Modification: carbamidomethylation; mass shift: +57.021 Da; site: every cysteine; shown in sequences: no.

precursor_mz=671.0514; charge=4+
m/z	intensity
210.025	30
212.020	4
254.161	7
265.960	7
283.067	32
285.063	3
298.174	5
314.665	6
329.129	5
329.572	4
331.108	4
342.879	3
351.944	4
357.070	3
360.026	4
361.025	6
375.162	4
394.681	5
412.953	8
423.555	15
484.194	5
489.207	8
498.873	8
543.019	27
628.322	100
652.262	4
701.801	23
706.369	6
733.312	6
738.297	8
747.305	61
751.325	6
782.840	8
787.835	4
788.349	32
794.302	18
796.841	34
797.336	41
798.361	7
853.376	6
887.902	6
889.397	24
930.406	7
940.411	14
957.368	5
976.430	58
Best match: VSCHTTCYRPACVISTCPRPVC (highly likely, 90%)
Formula: C109H177N35O34S5; Precursor error: -1.3 ppm; Explained intensity: 59%; Observed mass: 2680.176 Da; Residues whose order the peaks leave open: V1-H4, T5-C12, P18-C22
Assigned peaks: 628.322 is y5; 314.665 is y5²⁺; 788.349 is y6; 394.681 is y6²⁺; 889.397 is y7; 976.430 is y8; 484.194 is b4; 747.305 is b12²⁺; 796.841 is b13²⁺; 853.376 is b14²⁺; 329.129 is b3-H2O; 738.297 is b12-H2O²⁺; 787.835 is b13-H2O²⁺; 887.902 is b15-H2O²⁺; 254.161 is int. RP; 797.336 is b13²⁺ isotope

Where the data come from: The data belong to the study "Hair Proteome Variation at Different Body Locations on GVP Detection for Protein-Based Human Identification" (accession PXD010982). The sample under study is from Homo sapiens. The study examines how the hair proteome varies between body locations (head, arm, pubic) and whether this affects detection of genetically variant peptides used for protein-based human identification. Single one-inch hairs from three individuals, four replicate hairs per body location, were analysed by bottom-up proteomics, including one replicate set prepared by protein/DNA co-extraction. Recorded for this sample: material: hair. Proteins were subjected to digestion with trypsin. The fragmentation method was HCD, and the measurements were made on Q Exactive.